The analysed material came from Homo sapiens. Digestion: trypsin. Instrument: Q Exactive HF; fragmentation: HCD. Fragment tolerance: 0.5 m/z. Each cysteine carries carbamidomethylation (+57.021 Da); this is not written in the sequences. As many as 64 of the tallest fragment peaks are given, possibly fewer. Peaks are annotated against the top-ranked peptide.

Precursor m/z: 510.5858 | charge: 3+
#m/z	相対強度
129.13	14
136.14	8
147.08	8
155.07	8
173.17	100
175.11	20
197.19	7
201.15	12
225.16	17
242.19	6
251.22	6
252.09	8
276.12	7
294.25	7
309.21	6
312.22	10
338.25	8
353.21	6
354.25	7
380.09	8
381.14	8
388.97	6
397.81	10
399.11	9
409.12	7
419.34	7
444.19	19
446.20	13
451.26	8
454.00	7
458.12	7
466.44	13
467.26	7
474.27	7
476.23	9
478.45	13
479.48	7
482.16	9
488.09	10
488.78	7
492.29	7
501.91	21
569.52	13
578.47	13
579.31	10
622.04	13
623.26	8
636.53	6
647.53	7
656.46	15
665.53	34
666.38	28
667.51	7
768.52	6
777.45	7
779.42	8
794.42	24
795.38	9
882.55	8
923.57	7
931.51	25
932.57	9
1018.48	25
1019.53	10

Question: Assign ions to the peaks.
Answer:
136.14  Imm-Y
173.17  a(2)
175.11  y(1)
201.15  b(2)
338.25  y(2)
397.81  y(6)^2+
444.19  y(11)^3+
451.26  y(3)
466.44  y(7)^2+
476.23  b(9)^2+
569.52  y(9)-H2O^2+
578.47  y(9)^2+
579.31  y(4)
622.04  y(10)^2+
656.46  y(11)-H2O^2+
665.53  y(11)^2+
666.38  y(5)
667.51  y(5) iso1
794.42  y(6)
795.38  y(6) iso1
931.51  y(7)
932.57  y(7) iso1
1018.48  y(8)
1019.53  y(8) iso1

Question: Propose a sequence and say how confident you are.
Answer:
1) SLSSHSHQSQIYR | secure